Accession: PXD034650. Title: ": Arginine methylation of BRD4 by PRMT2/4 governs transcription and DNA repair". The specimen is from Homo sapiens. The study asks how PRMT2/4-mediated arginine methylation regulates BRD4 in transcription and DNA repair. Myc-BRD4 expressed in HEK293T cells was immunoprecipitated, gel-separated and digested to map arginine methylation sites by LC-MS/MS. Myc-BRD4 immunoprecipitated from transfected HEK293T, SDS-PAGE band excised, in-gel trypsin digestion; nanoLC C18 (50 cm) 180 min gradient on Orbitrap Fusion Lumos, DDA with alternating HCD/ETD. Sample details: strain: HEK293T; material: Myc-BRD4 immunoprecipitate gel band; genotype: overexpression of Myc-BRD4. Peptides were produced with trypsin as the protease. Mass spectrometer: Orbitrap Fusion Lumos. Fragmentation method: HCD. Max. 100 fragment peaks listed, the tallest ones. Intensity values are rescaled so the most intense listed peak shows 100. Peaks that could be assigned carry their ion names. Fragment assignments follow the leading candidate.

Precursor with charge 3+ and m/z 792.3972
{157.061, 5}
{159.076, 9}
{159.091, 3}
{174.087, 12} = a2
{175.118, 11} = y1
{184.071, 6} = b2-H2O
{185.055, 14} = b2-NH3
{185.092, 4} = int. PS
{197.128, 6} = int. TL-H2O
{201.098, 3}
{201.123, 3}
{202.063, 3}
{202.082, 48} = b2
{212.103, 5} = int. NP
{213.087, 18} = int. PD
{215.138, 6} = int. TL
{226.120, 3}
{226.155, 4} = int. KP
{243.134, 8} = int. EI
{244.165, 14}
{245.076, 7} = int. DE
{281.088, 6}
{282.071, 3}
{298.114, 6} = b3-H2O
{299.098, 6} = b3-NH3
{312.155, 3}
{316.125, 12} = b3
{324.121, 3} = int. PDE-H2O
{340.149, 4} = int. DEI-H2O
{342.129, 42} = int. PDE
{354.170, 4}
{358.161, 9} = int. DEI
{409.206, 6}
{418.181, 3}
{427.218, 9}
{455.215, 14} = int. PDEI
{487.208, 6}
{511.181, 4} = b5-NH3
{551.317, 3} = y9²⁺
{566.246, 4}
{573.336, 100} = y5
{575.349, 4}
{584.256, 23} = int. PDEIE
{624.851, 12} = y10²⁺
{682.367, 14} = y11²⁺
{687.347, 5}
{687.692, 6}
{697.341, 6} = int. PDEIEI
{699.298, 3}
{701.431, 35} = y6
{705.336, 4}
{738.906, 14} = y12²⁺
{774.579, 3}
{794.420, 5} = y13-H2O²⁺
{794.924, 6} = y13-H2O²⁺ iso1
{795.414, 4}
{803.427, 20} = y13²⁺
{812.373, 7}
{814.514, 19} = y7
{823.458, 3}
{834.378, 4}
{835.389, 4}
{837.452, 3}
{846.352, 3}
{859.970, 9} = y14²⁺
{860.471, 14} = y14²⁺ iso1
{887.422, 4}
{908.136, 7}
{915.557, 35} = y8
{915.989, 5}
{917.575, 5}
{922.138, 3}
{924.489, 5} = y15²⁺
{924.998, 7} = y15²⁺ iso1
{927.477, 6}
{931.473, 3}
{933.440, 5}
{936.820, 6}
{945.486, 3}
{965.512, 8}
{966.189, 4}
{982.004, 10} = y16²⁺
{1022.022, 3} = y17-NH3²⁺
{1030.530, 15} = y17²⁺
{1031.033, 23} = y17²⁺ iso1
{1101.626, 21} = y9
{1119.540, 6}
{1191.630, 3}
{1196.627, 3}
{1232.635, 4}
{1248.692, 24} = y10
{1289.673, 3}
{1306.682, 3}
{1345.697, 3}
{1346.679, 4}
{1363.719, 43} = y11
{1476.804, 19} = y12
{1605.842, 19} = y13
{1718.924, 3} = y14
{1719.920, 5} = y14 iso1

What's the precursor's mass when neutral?
2374.170 Da, obtained as 3 × (m/z − 1.00728).

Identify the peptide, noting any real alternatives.
NSNPDEIEIDFE(cam)TLKPSTLR, probability 90%